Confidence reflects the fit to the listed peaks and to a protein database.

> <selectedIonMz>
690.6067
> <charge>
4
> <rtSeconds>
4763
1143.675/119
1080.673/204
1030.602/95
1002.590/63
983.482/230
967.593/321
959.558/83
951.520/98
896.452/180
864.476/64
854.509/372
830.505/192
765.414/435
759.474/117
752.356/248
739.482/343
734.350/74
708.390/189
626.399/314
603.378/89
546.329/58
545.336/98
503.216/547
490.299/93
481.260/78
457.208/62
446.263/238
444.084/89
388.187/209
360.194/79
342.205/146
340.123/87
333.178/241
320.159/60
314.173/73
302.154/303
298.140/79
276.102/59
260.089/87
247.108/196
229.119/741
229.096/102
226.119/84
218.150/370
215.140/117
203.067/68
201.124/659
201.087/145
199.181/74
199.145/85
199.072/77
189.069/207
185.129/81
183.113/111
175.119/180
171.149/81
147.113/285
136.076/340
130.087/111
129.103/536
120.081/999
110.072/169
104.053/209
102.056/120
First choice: DLGIHSEMFSDGVVELAEAGVITNKK, fairly high
Elemental formula: C120H195N31O41S
Theoretical neutral mass: 2758.3847 Da
Error: +4.7 ppm
Explained intensity: 41%
Bond coverage: 10 of 25
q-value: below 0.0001
Source protein: 4-hydroxybutyrate CoA-transferase (HMPREF9195_01873, A0AA87NTL5)
Residues: 232-257
Peak labels: y1+ = 147.113, y4+ = 490.299, y5+ = 603.378, y7+ = 759.474, y8+ = 830.505, y9+ = 959.558, y10+ = 1030.602, y11+ = 1143.675, b2+ = 229.119, b7+ = 752.356, y1-H2O+ = 129.103, y1-NH3+ = 130.087, b7-H2O+ = 734.350, a2+ = 201.124, int(SDG) = 260.089, int(ELA) = 314.173, int(VEL) = 342.205, imm. E = 102.056, imm. M = 104.053, imm. H = 110.072, imm. F = 120.081

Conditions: Sample details: material: cell pellet. Cleavage enzyme: trypsin. Instrument of acquisition: Q Exactive.